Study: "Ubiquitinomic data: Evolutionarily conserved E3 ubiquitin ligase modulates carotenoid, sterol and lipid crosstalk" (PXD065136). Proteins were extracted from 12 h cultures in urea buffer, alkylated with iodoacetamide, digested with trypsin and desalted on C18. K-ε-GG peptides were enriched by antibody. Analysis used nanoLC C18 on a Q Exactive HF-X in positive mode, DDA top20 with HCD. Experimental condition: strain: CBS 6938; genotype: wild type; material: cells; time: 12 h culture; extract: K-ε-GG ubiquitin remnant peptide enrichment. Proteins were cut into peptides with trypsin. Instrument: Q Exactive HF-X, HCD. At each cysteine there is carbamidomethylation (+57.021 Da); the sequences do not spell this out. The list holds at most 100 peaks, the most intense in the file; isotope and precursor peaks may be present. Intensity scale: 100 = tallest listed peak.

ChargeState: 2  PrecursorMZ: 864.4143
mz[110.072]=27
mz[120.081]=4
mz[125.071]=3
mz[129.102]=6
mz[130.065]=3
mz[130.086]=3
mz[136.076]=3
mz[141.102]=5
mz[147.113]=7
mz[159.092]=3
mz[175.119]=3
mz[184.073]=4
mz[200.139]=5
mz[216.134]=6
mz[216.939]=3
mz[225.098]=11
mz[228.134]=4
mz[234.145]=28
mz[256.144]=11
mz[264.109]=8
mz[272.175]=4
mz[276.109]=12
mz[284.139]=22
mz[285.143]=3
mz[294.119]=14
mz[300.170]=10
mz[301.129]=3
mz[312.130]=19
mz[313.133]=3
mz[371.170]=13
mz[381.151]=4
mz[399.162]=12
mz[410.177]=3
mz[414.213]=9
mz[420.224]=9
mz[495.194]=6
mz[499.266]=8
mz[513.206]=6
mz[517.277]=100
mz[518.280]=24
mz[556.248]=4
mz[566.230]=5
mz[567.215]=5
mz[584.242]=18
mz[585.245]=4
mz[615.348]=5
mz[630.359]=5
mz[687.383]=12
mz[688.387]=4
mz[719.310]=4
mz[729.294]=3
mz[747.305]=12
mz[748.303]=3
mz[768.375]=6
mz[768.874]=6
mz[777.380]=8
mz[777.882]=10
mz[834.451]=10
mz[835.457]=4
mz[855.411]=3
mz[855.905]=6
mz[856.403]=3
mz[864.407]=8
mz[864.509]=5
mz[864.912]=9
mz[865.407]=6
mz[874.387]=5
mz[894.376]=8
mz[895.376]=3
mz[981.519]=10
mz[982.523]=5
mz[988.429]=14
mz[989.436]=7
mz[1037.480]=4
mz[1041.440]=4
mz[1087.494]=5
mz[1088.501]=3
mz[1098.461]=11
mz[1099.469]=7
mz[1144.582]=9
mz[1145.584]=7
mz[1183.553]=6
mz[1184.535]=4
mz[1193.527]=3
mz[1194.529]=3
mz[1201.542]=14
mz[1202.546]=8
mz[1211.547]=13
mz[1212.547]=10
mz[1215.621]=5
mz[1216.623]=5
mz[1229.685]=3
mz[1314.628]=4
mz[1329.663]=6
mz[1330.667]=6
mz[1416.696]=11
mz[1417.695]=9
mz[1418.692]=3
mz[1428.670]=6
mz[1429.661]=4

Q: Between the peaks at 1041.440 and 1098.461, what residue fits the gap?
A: The residue matching the gap of 57.021 is glycine (G), residue mass 57.021.

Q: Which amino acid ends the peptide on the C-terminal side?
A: The residue is lysine (K).

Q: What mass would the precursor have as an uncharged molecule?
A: M = (m/z − 1.00728) × 2 = 1726.814 Da.

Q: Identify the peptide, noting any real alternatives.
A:
1) SSHSNAYFFGLPWSK, 99%

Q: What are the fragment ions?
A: imm(H) = 110.072; imm(F) = 120.081; y1-H2O+ = 129.102; y1-NH3+ = 130.086; imm(Y) = 136.076; y1+ = 147.113; imm(W) = 159.092; y2-H2O+ = 216.134; int SH = 225.098; y2+ = 234.145; int PW-CO = 256.144; int PW = 284.139; int PW isotope = 285.143; b3-H2O+ = 294.119; b3+ = 312.130; b3+ isotope = 313.133; a4+ = 371.170; b4-H2O+ = 381.151; b4+ = 399.162; int HSNA = 410.177; y3+ = 420.224; b5-H2O+ = 495.194; y4-H2O+ = 499.266; b5+ = 513.206; y4+ = 517.277; y4+ isotope = 518.280; a6+ = 556.248; b6-H2O+ = 566.230; b6-NH3+ = 567.215; b6+ = 584.242; b6+ isotope = 585.245; y5+ = 630.359; y6+ = 687.383; y6+ isotope = 688.387; a7+ = 719.310; b7-H2O+ = 729.294; b7+ = 747.305; b7+ isotope = 748.303; y13-H2O++ = 768.375; y13-H2O++ isotope = 768.874; y13++ = 777.380; y13++ isotope = 777.882; y7+ = 834.451; y7+ isotope = 835.457; precursor-H2O++ = 855.411; precursor-NH3++ = 855.905; precursor-NH3++ isotope = 856.403; precursor++ = 864.407; precursor++ isotope = 864.912; precursor++ 2nd isotope = 865.407; b8+ = 894.376; b8+ isotope = 895.376; y8+ = 981.519; y8+ isotope = 982.523; b9+ = 1041.440; b10+ = 1098.461; b10+ isotope = 1099.469; y9+ = 1144.582; y9+ isotope = 1145.584; a11+ = 1183.553; b11-H2O+ = 1193.527; b11-H2O+ isotope = 1194.529; b11+ = 1211.547; b11+ isotope = 1212.547; y10+ = 1215.621; y10+ isotope = 1216.623; y11+ = 1329.663; y11+ isotope = 1330.667; y12+ = 1416.696; y12+ isotope = 1417.695; y12+ 2nd isotope = 1418.692

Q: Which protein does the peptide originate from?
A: CAAX prenyl protease (A0A0F7SRS3), residues 263 to 277.